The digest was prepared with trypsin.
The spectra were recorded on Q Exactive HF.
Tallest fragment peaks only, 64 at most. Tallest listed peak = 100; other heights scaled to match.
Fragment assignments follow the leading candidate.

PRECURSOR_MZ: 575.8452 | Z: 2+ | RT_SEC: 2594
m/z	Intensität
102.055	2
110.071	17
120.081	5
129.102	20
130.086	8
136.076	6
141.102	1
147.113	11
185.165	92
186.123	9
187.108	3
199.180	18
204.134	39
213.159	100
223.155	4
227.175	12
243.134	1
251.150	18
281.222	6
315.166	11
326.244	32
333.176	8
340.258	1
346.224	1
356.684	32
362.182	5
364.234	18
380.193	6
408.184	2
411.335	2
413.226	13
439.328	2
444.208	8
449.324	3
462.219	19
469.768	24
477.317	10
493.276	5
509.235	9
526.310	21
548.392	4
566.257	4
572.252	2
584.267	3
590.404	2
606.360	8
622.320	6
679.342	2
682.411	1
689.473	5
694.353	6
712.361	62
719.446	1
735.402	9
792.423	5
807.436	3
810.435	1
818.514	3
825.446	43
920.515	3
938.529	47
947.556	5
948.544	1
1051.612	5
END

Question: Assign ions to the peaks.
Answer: 102.06 is Imm-E; 110.07 is Imm-H; 129.10 is y1-H2O+; 130.09 is y1-NH3+; 147.11 is y1+; 185.17 is a2+; 186.12 is y2-H2O+; 187.11 is y2-NH3+; 199.18 is int. LL-CO; 204.13 is y2+; 213.16 is b2+; 223.16 is int. LH-CO; 227.18 is int. LL; 243.13 is int. LE; 251.15 is int. LH; 315.17 is y3-H2O+; 326.24 is b3+; 333.18 is y3+; 340.26 is int. LLL; 356.68 is y6++; 362.18 is int. HLE-H2O; 364.23 is int. LLH; 380.19 is int. HLE; 411.34 is a4+; 413.23 is y7++; 439.33 is b4+; 444.21 is y4-H2O+; 462.22 is y4+; 469.77 is y8++; 477.32 is int. LLLH; 493.28 is int. LHLE; 509.24 is int. HLEE; 526.31 is y9++; 689.47 is b6+; 694.35 is y6-H2O+; 712.36 is y6+; 807.44 is y7-H2O+; 818.51 is b7+; 825.45 is y7+; 920.52 is y8-H2O+; 938.53 is y8+; 947.56 is b8+; 1051.61 is y9+

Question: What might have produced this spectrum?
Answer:
1. VLLLHLEEGK: 99%

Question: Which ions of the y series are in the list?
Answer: y1, y2, y3, y4, y6, y7, y8 and y9.

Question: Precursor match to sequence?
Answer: Theoretical m/z 575.8452; mass error +0.1 ppm.

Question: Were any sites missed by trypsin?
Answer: Missed cleavages: none.